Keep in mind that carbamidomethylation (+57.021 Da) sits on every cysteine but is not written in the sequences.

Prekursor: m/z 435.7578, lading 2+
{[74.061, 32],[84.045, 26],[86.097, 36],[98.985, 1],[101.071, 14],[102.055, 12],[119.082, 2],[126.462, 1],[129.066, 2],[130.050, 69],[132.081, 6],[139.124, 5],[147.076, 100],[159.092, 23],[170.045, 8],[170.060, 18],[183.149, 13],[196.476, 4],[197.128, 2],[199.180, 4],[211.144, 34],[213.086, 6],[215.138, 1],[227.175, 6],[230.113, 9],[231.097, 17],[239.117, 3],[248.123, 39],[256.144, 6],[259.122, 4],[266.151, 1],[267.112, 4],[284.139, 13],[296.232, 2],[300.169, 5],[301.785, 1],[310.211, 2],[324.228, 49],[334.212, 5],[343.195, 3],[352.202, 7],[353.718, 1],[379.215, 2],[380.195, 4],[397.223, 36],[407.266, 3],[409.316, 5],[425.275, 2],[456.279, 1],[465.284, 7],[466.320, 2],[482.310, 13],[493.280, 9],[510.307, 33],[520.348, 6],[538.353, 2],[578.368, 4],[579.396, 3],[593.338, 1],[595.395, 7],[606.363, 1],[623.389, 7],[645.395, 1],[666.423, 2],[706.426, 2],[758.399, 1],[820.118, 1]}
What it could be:
* WPIIITQ	high
Mods: none
Precursor error: -0.0 ppm
Intensity explained: 80%
Cleavages seen: 5 of 6
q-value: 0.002
Protein's organism: Sordaria macrospora
Precursor neutral mass: 869.501 Da
Peptide ends: one end was not made by the enzyme
Residues whose order the peaks leave open: W1-P2
Peak annotations:
147.076  y1 +Q
248.123  y2 +T
284.139  b2 +WP
397.223  b3 +I
510.307  b4 +I
623.389  b5 +I
129.066  y1-H2O
130.050  y1-NH3
230.113  y2-H2O
231.097  y2-NH3
343.195  y3-H2O
456.279  y4-H2O
666.423  y6-H2O
379.215  b3-H2O
706.426  b6-H2O
256.144  a2
482.310  a4
595.395  a5
183.149  internal-PI-CO
197.128  internal-IT-H2O
199.180  internal-II-CO
211.144  internal-PI
215.138  internal-IT
227.175  internal-II
324.228  internal-PII
74.061  imm T
84.045  imm Q-NH3
86.097  imm L/I
101.071  imm Q
159.092  imm W

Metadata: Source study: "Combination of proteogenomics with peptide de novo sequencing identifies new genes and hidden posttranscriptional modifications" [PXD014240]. The sample was obtained from Sordaria macrospora. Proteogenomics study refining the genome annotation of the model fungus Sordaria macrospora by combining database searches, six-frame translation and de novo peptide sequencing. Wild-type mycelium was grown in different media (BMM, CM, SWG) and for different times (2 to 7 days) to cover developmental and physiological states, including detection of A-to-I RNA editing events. Recorded for this sample: strain: R19027 (wild type); genotype: wild type; genome: PRJNA391581; material: mycelium; time: 7 days; medium: BMM liquid medium; method: trypsin digestion, pH 8. The enzyme used for digestion was trypsin.